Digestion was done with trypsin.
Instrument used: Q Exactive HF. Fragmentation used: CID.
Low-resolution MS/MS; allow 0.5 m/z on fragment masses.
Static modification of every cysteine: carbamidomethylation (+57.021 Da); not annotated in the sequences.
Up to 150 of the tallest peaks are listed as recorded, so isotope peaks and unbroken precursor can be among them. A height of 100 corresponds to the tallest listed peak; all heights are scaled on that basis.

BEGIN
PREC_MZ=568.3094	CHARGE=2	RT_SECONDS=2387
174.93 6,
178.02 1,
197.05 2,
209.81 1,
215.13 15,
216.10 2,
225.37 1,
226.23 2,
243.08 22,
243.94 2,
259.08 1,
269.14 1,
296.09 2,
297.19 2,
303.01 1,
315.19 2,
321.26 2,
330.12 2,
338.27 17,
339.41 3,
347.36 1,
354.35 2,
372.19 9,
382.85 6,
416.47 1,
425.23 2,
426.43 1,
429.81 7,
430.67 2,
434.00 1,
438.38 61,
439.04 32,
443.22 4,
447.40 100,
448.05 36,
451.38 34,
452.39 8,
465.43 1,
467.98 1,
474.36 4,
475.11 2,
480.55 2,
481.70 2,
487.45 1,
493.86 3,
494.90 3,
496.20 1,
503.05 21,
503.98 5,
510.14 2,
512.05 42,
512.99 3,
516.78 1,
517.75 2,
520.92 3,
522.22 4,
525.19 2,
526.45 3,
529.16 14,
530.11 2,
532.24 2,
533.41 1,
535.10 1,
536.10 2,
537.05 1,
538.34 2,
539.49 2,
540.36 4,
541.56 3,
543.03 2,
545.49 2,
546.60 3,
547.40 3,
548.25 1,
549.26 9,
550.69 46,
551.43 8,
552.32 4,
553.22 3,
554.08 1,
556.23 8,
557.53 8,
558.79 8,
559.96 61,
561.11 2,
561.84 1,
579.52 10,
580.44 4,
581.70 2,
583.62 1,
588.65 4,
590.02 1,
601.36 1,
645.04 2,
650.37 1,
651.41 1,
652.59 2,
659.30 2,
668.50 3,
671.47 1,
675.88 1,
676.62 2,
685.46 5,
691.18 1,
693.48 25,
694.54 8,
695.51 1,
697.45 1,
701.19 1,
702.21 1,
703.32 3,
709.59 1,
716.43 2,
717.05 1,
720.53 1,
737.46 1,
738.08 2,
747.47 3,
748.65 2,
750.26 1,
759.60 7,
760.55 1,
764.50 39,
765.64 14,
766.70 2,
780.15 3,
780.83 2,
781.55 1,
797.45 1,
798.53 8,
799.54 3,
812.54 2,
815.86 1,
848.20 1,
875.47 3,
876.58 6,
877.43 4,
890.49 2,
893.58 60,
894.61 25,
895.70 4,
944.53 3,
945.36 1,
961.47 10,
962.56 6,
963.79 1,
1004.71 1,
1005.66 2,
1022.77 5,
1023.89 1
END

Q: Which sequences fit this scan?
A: LEEANKLYR, 0.99

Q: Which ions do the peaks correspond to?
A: 338.27: y2, 451.38: y3, 579.52: y4, 693.48: y5, 764.50: y6, 893.58: y7, 447.40: y7++, 512.05: y8++, 243.08: b2, 372.19: b3, 443.22: b4, 685.46: b6, 798.53: b7, 961.47: b8, 747.47: y6-NH3, 875.47: y7-H2O, 876.58: y7-NH3, 503.05: y8-H2O++, 540.36: b5-NH3, 944.53: b8-NH3, 215.13: a2, 452.39: y3 13C, 580.44: y4 13C, 694.54: y5 13C, 748.65: y6-NH3 13C, 765.64: y6 13C, 799.54: b7 13C, 877.43: y7-NH3 13C, 894.61: y7 13C, 945.36: b8-NH3 13C, 962.56: b8 13C

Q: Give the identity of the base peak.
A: That peak, m/z 447.40, is y7++: the last 7 residues (EANKLYR), charge 2+.